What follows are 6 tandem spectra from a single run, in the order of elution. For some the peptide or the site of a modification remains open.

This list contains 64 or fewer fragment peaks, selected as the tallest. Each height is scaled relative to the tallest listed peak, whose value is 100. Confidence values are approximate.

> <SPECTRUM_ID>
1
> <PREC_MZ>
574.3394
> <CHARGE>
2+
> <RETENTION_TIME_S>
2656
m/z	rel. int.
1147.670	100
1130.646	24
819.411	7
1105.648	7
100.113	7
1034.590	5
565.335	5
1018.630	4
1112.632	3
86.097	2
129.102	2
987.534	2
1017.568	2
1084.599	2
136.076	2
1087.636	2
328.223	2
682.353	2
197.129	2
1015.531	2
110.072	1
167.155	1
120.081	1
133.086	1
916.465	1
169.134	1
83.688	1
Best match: ELRRRFSAL
P(correct): 55%
Runners-up: none
Explained peaks:
86.097  Imm-L/I
120.081  Imm-F
565.335  prec-H2O++
1018.630  y8
1147.670  prec

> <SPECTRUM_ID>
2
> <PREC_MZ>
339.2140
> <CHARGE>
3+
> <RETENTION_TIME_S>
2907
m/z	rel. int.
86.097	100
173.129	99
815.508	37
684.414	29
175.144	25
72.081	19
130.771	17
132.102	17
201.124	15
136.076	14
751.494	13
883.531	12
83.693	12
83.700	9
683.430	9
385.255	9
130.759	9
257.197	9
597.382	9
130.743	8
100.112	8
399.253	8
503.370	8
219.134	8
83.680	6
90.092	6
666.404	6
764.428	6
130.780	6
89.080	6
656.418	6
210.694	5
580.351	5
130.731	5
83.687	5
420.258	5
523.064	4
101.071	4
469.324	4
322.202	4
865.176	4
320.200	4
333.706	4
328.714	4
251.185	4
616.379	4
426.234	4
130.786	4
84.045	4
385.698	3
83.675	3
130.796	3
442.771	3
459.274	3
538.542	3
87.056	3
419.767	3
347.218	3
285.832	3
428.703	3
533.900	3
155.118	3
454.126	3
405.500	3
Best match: SIAKRLQSI
P(correct): 55%
Runners-up: LSAKQRLSL (10%)
Explained peaks, assuming the first:
84.045  Imm-Q-NH3
86.097  Imm-L/I
101.071  Imm-Q
132.102  y1
173.129  a2
201.124  b2
219.134  y2
399.253  b7++
442.771  b8++
469.324  internal IAKR
616.379  y5
815.508  y7

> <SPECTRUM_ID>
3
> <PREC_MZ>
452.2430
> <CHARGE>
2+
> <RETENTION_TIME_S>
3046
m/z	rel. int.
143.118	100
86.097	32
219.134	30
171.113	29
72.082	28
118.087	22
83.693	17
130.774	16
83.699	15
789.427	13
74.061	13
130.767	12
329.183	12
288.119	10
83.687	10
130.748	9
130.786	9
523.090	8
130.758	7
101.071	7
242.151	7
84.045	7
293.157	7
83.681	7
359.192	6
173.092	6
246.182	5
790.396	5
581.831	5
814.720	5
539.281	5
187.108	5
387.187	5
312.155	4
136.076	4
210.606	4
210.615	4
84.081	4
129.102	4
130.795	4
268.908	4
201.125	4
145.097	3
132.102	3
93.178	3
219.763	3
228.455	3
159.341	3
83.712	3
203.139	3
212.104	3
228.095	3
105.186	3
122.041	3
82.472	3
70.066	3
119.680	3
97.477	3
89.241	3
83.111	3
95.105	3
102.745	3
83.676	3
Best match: unassigned

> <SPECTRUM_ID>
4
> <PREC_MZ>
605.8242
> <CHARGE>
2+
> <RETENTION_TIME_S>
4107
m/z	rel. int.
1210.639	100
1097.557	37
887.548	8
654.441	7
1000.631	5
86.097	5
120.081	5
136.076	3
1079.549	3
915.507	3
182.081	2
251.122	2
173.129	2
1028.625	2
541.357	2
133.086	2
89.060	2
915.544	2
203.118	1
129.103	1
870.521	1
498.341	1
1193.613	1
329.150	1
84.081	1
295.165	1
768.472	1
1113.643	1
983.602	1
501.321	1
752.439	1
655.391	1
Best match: no reliable match

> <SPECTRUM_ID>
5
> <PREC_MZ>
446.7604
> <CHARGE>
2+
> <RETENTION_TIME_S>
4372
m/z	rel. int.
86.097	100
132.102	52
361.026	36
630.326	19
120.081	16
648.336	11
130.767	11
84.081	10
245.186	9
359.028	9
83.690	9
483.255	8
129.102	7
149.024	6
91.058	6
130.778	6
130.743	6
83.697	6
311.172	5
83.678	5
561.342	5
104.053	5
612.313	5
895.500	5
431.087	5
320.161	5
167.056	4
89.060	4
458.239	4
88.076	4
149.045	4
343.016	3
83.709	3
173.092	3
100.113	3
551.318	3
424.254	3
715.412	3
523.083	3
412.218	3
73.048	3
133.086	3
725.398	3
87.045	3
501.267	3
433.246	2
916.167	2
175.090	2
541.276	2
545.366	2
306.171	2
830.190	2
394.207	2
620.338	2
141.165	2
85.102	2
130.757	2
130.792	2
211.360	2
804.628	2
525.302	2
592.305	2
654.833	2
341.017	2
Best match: TAFINTLL
P(correct): 75%
Runners-up: none
Explained peaks:
86.097  Imm-L/I
120.081  Imm-F
132.102  y1
173.092  b2
245.186  y2
320.161  b3
433.246  b4
620.338  a6
630.326  b6-H2O
648.336  b6

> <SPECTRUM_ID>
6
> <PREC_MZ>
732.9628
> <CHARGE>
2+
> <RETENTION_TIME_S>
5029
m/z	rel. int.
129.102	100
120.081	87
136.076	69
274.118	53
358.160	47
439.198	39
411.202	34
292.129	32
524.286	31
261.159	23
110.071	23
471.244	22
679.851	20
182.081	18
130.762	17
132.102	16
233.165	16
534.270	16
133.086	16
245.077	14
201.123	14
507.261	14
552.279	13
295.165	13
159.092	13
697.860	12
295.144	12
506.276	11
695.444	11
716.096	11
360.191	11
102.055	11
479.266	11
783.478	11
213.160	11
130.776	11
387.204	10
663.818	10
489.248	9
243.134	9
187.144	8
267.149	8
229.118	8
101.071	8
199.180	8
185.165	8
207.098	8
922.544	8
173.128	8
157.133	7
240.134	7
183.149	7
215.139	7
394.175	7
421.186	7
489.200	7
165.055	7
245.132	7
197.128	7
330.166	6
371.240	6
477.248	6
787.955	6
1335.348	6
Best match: no reliable match

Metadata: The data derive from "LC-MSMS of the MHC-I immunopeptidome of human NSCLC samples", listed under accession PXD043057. The sample comes from Homo sapiens. Recorded for this sample: material: lung tumor tissue; clinical group: non-small cell lung carcinoma; extract: MHC class I immunoprecipitation (W6/32), eluted peptides. No protease was added before measurement. Acquired on orbitrap.